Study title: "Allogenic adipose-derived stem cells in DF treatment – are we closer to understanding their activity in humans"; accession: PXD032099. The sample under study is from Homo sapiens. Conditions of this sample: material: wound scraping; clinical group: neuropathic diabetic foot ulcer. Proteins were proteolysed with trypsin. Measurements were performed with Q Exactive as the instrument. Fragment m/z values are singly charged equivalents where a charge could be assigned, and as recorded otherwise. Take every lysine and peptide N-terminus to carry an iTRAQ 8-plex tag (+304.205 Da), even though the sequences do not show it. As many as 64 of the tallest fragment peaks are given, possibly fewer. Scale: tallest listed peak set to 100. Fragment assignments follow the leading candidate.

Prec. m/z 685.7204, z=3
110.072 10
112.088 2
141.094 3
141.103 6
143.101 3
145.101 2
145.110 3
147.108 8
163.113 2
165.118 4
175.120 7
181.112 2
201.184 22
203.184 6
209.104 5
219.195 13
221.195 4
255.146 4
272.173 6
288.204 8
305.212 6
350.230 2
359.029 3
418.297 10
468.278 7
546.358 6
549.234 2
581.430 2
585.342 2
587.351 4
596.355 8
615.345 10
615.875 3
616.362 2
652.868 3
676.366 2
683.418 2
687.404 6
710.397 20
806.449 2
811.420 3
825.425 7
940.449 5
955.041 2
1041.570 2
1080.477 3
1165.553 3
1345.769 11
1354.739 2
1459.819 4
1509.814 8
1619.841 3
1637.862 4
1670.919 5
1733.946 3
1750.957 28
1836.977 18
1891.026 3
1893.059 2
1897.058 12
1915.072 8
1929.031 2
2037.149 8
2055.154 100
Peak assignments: immonium H at 110.072, immonium R-17 at 112.088, y_1 at 175.120, y_2-17 at 255.146, y_2 at 272.173, whole tag at 305.212, b_1 at 418.297, b_2 at 546.358, y_5 at 596.355, b_5(2+) at 615.875, b_3 at 683.418, y_6 at 710.397, y_7 at 825.425, y_8 at 940.449, b_6 at 1345.769, y_9-18 at 1354.739, b_7 at 1459.819, y_10 at 1509.814, y_11 at 1637.862, b_9 at 1670.919, precursor at 2055.154
Proposed sequence: LQHKDDNPNLPR (0.99)
PTMs: only the fixed ones
Calculated monoisotopic mass: 2054.1482 Da
Error: -4.3 ppm
Matched intensity: 49%
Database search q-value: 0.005
Taxon: Homo sapiens
Observed mass: 2054.139 Da